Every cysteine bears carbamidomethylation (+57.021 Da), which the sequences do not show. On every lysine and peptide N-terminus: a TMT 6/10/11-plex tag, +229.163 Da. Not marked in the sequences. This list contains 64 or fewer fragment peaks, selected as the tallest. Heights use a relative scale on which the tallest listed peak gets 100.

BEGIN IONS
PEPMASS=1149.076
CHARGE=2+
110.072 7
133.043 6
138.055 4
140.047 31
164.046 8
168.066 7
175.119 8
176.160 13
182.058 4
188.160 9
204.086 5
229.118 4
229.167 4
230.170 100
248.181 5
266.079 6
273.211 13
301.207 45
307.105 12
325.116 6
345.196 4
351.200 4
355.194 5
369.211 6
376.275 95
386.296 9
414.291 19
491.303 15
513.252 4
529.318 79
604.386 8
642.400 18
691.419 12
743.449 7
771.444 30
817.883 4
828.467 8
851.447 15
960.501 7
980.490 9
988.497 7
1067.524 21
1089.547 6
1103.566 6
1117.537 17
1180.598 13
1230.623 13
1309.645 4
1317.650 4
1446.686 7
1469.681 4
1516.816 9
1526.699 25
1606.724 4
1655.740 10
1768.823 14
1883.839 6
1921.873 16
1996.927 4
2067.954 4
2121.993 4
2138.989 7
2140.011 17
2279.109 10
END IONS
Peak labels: [(133.043, "immonium C(cam)"), (229.118, "internal-ID"), (230.170, "cleaved tag"), (273.211, "a(1)"), (301.207, "b(1)"), (376.275, "y(1)"), (386.296, "a(2)"), (414.291, "b(2)"), (491.303, "y(2)"), (529.318, "b(3)"), (604.386, "y(3)"), (642.400, "b(4)"), (691.419, "y(4)"), (743.449, "a(5)"), (771.444, "b(5)"), (828.467, "b(6)"), (851.447, "y(5)"), (960.501, "a(7)"), (980.490, "y(6)"), (988.497, "b(7)"), (1067.524, "y(7)"), (1089.547, "a(8)"), (1117.537, "b(8)"), (1180.598, "y(8)"), (1230.623, "b(9)"), (1309.645, "y(9)"), (1317.650, "b(10)"), (1446.686, "b(11)"), (1469.681, "y(10)"), (1526.699, "y(11)"), (1606.724, "b(12)"), (1655.740, "y(12)"), (1768.823, "y(13)"), (1883.839, "y(14)"), (1921.873, "b(15)"), (1996.927, "y(15)")]
Assignment: AIDLEGCELSECSLDK
Posterior probability: 99%
PTMs: only the fixed ones; Molecular formula: C90[13C]8H163N21[15N]2O35S2; Calculated monoisotopic mass: 2296.1332 Da; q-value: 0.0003; Protein's organism: Nematostella vectensis

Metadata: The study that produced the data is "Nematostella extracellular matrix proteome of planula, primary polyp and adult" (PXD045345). Sample organism: Nematostella vectensis. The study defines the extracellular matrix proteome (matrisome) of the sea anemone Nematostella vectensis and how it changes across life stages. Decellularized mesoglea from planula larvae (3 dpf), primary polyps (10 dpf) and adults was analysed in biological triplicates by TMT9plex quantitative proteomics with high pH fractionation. Recorded for this sample: material: decellularized mesoglea (extracellular matrix). The proteins underwent trypsin digestion. Instrument used: Q Exactive.